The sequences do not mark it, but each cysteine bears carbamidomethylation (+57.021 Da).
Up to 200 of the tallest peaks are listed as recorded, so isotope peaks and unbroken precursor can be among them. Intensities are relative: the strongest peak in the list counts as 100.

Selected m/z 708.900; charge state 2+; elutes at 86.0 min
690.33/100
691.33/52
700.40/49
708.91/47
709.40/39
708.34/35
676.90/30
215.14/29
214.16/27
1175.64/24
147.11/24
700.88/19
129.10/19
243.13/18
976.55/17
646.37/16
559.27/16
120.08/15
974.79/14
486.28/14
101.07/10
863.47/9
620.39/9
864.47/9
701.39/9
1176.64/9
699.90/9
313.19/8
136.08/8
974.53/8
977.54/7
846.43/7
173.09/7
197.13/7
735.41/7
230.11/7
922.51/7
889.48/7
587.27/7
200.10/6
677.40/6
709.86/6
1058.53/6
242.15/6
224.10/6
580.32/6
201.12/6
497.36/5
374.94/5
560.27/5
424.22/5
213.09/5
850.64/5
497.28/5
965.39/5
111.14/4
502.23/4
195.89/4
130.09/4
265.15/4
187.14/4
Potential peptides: {"QIAQLQDFVRAK": "99%"}
Calculated mass: 1415.7885 Da
Bonds covered: 7 of 11
Source protein: Syntaxin-5 (STX5, Q13190)
Annotated peaks: 700.40 prec-NH3^2+, 708.91 prec^2+, 214.16 a2, 1175.64 y10, 147.11 y1, 129.10 y1-H2O, 976.55 y8, 120.08 immonium F, 101.07 a1, 863.47 y7, 620.39 y5, 1176.64 y10 isotope, 699.90 prec-H2O^2+, 313.19 b3, 735.41 y6, 242.15 b2, 201.12 y2-NH3, 424.22 b4-NH3, 130.09 y1-NH3

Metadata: This sample is of Homo sapiens origin. Recorded for this sample: method: Q Exactive, LC-MS/MS. The protein sample was treated with trypsin for digestion. The peptide ions were fragmented by HCD.